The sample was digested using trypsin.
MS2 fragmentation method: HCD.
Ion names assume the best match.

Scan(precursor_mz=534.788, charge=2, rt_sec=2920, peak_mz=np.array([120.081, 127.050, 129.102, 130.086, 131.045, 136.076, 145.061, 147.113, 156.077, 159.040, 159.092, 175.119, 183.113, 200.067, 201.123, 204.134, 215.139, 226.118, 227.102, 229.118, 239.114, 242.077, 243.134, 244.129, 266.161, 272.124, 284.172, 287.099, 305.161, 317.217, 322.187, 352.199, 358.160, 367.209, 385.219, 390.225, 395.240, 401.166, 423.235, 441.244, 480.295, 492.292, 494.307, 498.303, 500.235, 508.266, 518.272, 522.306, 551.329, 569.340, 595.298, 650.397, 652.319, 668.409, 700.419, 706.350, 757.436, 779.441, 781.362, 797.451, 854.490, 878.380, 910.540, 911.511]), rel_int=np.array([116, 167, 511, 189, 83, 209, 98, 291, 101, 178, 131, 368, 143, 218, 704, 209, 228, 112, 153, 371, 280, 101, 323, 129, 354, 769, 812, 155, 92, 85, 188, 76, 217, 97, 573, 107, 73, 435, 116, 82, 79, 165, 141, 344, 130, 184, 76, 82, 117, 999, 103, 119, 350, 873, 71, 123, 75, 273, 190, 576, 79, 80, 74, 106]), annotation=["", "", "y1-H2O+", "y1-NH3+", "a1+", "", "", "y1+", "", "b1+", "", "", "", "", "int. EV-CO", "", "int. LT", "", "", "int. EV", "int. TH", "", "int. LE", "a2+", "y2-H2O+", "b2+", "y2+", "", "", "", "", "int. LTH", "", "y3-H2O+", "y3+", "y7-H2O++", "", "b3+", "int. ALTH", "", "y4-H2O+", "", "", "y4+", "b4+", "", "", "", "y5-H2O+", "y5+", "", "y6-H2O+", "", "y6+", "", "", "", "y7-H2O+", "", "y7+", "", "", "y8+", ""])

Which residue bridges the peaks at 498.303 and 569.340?
The residue mass of alanine (A) is 71.037, which matches the gap of 71.037.

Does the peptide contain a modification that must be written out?
Yes, it has carbamylation on the N-terminus.

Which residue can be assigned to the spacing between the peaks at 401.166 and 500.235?
The two peaks differ by 99.069; this matches valine (V), residue mass 99.068.

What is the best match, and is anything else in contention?
(+43.01)-DLEVALTHK
Assignment confidence: 0.99
Lower-ranked matches: none found

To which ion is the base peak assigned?
m/z: 569.340 | Ion: y5+ | Description: the last 5 residues (ALTHK), charge 1+